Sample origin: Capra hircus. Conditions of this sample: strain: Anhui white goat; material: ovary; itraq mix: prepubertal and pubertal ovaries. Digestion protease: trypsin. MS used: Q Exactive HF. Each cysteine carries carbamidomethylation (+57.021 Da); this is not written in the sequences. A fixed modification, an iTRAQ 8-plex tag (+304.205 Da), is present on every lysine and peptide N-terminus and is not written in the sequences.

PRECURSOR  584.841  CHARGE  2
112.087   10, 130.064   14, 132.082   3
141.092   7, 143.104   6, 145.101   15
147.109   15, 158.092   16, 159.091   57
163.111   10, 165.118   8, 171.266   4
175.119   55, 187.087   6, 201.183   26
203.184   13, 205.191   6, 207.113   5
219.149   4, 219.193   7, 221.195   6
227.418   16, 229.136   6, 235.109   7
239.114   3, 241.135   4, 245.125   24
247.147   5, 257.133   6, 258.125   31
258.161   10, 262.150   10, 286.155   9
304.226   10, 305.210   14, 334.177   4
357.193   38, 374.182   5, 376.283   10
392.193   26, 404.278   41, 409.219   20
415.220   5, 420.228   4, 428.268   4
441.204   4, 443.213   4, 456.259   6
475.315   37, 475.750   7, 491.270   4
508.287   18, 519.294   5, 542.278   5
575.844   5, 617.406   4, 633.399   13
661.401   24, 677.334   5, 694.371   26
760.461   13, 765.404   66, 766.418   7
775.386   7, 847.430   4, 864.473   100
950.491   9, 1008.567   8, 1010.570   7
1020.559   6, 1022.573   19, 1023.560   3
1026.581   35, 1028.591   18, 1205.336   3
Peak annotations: y1 = 175.119, y2 = 262.150, y3 = 409.219, y4 = 508.287, y5 = 694.371, y6 = 765.404, b1 = 404.278, b2 = 475.315, b3 = 661.401, b4 = 760.461, y1-NH3 = 158.092, y2-NH3 = 245.125, y3-NH3 = 392.193, y4-NH3 = 491.270, y5-NH3 = 677.334, a1 = 376.283, a3 = 633.399, precursor-H2O++ = 575.844, internal FS-CO = 207.113, internal FS = 235.109, internal AW = 258.125, internal WV-CO = 258.161, internal WV = 286.155, internal VFS = 334.177, internal AWV = 357.193, imm. R-NH3 = 112.087, imm. W = 159.091, whole tag = 305.210
Candidate sequences:
- VAWVFSR (0.99)
Explained intensity: 56% | Bonds covered: 6 of 6 | From protein: lactoylglutathione lyase (GLO1, A0A8C2RW13) | Organism: Capra hircus | Measured neutral mass: 1167.667 Da